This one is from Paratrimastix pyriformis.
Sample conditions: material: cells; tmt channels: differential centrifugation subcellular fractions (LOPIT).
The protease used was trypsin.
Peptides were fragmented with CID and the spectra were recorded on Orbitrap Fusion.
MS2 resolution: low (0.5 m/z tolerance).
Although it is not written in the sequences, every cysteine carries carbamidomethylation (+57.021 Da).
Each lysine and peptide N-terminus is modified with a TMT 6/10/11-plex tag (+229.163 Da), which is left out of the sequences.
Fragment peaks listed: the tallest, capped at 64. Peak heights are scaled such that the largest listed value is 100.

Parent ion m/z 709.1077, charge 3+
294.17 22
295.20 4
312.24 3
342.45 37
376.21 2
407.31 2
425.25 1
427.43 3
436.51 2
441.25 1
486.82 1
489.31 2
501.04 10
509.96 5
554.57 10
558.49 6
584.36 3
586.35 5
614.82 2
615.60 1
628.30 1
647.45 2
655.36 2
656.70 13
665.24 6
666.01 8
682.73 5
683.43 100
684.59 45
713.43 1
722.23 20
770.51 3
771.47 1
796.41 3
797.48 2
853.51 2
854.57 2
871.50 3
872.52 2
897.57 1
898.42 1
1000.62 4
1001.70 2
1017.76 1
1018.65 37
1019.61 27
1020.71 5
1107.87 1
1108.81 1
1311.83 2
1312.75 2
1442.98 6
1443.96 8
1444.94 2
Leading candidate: IAGLADTFPITLPPLK - secure
Monoisotopic mass: 2124.2964 Da; Precursor error: +2.3 ppm; Explained intensity: 82%; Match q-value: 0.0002; Protein match: V-type proton ATPase subunit C (PAPYR_2569, A0ABQ8USQ3); Position in protein: 26-41; Organism: Paratrimastix pyriformis; Observed mass: 2124.301 Da; Residues whose order the peaks leave open: I1-L4, A5-T7, I10-T11, P14-K16
Labelled peaks: 683.43 [y4] | 684.59 [y4 iso1] | 342.45 [y4++] | 1018.65 [b8] | 1019.61 [b8 iso1] | 294.17 [y3++] | 722.23 [b12++] | 656.70 [b11-H2O++] | 501.04 [b8-H2O++] | 554.57 [y8++] | 1442.98 [b12] | 558.49 [b9++] | 586.35 [y3] | 509.96 [b8++] | 1000.62 [b8-H2O] | 871.50 [b7] | 584.36 [b4] | 796.41 [y5] | 853.51 [b7-H2O] | 872.52 [b7 iso1] | 1001.70 [b8-H2O iso1]